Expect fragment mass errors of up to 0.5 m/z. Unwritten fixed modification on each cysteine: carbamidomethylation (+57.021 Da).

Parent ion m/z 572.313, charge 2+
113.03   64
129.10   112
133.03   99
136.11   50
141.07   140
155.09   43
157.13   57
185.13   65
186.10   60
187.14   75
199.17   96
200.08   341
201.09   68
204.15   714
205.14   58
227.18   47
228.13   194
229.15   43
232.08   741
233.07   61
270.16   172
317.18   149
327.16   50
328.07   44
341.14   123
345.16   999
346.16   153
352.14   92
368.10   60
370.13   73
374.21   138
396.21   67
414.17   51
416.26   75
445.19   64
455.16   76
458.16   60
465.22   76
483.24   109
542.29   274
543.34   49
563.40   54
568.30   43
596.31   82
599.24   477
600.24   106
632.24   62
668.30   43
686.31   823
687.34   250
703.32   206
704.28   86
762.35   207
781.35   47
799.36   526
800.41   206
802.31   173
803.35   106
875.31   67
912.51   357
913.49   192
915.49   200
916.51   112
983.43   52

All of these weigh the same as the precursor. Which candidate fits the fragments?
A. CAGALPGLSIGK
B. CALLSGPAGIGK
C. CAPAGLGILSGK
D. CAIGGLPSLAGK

Answer: B (CALLSGPAGIGK). Compare the matched b and y ions: 5 for A, 13 for B, 5 for C and 6 for D.

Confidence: high, 99%
Identified fragments:
* 204.15 = y2
* 317.18 = y3
* 374.21 = y4
* 445.19 = y5
* 542.29 = y6
* 599.24 = y7
* 686.31 = y8
* 799.36 = y9
* 912.51 = y10
* 232.08 = b2
* 345.16 = b3
* 458.16 = b4
* 129.10 = y1-H2O
* 187.14 = y2-NH3
* 668.30 = y8-H2O
* 781.35 = y9-H2O
* 483.24 = y11-H2O++
* 327.16 = b3-H2O
* 133.03 = a1
* 563.40 = p-H2O++
* 543.34 = y6 isotope
* 600.24 = y7 isotope
* 687.34 = y8 isotope
* 800.41 = y9 isotope
* 913.49 = y10 isotope